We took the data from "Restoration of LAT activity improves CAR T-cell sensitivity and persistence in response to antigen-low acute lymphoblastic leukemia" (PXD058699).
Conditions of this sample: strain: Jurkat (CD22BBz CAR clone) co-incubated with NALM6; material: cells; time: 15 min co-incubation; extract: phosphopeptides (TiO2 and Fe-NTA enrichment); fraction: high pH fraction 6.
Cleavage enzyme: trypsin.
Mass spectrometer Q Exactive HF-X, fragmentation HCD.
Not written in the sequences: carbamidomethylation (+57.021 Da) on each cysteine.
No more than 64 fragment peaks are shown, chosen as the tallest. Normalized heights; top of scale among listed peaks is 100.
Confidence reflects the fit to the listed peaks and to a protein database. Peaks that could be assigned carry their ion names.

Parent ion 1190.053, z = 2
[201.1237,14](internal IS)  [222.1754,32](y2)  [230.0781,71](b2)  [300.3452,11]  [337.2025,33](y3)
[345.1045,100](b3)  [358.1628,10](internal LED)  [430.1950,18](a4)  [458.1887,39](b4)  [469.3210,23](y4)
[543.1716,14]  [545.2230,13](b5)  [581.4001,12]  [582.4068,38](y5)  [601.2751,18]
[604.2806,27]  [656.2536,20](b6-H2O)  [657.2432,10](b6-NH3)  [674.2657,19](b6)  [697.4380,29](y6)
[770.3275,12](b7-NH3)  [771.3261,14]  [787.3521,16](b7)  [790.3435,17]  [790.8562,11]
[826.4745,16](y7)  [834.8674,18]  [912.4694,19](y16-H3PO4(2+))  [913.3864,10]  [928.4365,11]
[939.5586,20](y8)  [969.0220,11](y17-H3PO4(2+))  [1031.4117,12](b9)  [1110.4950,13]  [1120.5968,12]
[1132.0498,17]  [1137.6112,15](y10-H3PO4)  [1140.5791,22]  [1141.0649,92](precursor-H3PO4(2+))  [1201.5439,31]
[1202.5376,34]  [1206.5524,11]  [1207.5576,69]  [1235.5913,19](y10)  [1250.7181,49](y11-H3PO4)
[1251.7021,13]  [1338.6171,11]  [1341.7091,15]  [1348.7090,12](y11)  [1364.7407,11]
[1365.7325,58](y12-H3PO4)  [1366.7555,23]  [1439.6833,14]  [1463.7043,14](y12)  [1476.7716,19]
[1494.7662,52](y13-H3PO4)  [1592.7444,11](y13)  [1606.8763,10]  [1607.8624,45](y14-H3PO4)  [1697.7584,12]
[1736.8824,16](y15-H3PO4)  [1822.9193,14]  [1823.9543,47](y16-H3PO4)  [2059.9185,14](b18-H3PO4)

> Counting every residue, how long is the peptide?
Length: 20 residues.

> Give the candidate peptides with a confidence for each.
#1 NDDISELEDLS(ph)ELEDLK(+4)DAK(+4) (prob. 98%)

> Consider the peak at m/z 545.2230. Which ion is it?
The peak at m/z 545.2230 comes from b5, that is, the first 5 residues (NDDIS), charge 1+.